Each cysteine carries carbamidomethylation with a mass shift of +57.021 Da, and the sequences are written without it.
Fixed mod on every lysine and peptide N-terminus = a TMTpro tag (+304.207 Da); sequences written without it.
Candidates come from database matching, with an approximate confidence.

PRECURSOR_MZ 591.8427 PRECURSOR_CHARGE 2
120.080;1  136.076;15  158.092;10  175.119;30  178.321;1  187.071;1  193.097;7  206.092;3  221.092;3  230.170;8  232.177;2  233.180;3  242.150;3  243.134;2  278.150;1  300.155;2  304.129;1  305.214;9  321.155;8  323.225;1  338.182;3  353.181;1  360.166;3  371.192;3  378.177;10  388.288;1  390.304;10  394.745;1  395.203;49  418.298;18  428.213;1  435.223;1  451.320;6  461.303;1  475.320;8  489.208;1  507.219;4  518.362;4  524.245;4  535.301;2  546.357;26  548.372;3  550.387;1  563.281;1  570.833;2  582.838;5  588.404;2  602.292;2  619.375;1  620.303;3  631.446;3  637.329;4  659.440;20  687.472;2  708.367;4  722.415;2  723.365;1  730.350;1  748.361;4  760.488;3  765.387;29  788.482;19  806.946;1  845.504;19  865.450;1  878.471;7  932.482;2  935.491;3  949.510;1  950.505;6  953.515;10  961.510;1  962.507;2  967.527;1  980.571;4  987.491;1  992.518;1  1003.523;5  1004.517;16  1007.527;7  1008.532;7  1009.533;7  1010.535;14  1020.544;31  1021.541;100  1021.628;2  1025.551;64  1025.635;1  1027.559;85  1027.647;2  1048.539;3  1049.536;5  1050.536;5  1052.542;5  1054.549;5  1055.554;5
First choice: IGALEGYR (0.99)
Modified residues: only the fixed ones | Calculated monoisotopic mass: 1181.6729 Da | Matched intensity: 40% | Backbone bonds with an ion: 7 of 7 | Protein's organism: Homo sapiens | Precursor neutral mass: 1181.671 Da | Order taken from the database: none
Interpreted peaks:
  395.203 y3
  175.119 y1
  765.387 y7
  546.357 b3
  659.440 b4
  788.482 b5
  845.504 b6
  418.298 b1
  136.076 imm Y
  378.177 y3-NH3
  390.304 a1
  158.092 y1-NH3
  305.214 cleaved tag
  475.320 b2
  321.155 y2-NH3
  582.838 precursor-H2O 2+
  748.361 y7-NH3
  507.219 y4-NH3
  524.245 y4
  708.367 y6
  518.362 a3
  637.329 y5
  631.446 a4
  620.303 y5-NH3
  242.150 internal GAL
  338.182 y2
  760.488 a5
  371.192 internal GALE
  300.155 internal LEG

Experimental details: Sample: Homo sapiens. Conditions of this sample: strain: SK-N-BE(2)C; material: cells; medium: DMEM with 10% fetal bovine serum; mixed conditions: Regorafenib vs DMSO vehicle, DHODH shRNA knockdown vs LacZ control; fraction: fraction 7. Digestion enzyme: trypsin. Instrument used: Orbitrap Fusion Lumos. Fragmentation used: HCD.